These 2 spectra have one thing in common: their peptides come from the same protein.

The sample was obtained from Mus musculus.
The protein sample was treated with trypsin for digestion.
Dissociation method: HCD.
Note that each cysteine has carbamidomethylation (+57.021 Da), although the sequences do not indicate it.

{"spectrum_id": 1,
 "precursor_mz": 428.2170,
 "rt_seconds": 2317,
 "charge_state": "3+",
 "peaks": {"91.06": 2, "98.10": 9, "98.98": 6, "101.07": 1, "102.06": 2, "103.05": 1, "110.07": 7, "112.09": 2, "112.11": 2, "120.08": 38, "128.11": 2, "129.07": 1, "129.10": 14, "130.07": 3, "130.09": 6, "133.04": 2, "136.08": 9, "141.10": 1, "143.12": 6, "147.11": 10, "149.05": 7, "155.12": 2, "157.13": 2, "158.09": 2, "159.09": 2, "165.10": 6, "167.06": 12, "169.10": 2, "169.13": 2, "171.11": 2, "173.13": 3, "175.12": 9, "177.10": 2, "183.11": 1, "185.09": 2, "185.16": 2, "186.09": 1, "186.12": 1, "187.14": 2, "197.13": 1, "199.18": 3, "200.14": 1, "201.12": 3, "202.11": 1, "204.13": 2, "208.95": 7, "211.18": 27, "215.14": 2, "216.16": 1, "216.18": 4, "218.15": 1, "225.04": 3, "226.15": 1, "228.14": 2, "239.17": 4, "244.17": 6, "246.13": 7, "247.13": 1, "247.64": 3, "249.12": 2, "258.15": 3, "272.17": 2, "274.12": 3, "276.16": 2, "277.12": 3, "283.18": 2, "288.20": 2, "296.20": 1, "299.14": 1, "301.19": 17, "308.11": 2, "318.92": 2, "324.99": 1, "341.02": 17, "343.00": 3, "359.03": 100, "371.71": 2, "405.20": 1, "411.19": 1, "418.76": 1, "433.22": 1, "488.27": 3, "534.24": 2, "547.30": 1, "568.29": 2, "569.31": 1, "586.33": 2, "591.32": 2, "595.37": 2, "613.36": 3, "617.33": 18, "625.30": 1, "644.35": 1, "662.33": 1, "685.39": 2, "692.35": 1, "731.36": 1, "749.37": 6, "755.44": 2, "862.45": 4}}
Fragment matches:
  147.11 y1
  276.16 y2
  405.20 y3
  534.24 y4
  662.33 y5
  749.37 y6
  862.45 y7
  488.27 y8++
  568.29 y9++
  308.11 b2
  129.10 y1-H2O
  130.09 y1-NH3
  258.15 y2-H2O
  731.36 y6-H2O
  102.06 E immonium
  120.08 F immonium
  133.04 C(cam) immonium
Best match: FCLLSKEEEK (0.99)

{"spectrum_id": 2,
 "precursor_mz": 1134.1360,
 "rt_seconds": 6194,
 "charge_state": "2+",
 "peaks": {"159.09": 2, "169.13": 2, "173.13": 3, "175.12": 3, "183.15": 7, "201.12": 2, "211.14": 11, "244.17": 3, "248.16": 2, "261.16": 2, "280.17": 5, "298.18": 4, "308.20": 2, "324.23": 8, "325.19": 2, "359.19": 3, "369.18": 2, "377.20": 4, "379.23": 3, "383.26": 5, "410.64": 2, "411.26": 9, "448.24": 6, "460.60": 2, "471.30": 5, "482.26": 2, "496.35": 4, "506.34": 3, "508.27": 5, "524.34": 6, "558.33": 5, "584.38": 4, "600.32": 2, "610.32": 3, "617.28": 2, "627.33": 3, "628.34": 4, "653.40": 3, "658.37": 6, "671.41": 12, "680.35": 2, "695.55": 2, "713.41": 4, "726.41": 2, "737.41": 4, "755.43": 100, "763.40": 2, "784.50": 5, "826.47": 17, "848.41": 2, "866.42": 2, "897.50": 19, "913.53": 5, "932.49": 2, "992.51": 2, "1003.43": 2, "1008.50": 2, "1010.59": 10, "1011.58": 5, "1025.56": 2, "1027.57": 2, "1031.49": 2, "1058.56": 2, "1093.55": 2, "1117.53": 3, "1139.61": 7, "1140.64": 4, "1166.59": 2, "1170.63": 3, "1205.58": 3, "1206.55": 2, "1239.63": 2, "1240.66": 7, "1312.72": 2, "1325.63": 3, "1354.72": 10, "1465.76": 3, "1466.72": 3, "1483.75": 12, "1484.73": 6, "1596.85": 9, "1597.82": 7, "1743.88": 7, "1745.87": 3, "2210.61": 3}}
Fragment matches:
  248.16 y2
  377.20 y3
  448.24 y4
  658.37 y6
  755.43 y7
  826.47 y8
  897.50 y9
  1010.59 y10
  1139.61 y11
  1240.66 y12
  1354.72 y13
  1483.75 y14
  1596.85 y15
  1743.88 y16
  201.12 b2
  298.18 b3
  411.26 b4
  524.34 b5
  671.41 b6
  784.50 b7
  913.53 b8
  1027.57 b9
  359.19 y3-H2O
  737.41 y7-H2O
  1465.76 y14-H2O
  1466.72 y14-NH3
  1025.56 y19-NH3++
  280.17 b3-H2O
  506.34 b5-H2O
  653.40 b6-H2O
  173.13 a2
  383.26 a4
  496.35 a5
  183.15 internal PL-CO
  211.14 internal PL
  261.16 internal LF
  324.23 internal PLL
  379.23 internal APPL
  471.30 internal PLLF
  508.27 internal PPLAE
  584.38 internal PLLFL
Best match: LSPLLFLENTEIAAPPLAETK (0.99)

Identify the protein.
Na(+)/H(+) exchange regulatory cofactor NHE-RF4 (Nherf4, Q99MJ6).

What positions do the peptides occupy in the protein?
FCLLSKEEEK (49-58), LSPLLFLENTEIAAPPLAETK (356-376).

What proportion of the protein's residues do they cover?
The peptides cover 31 of the 498 residues, i.e. 6%.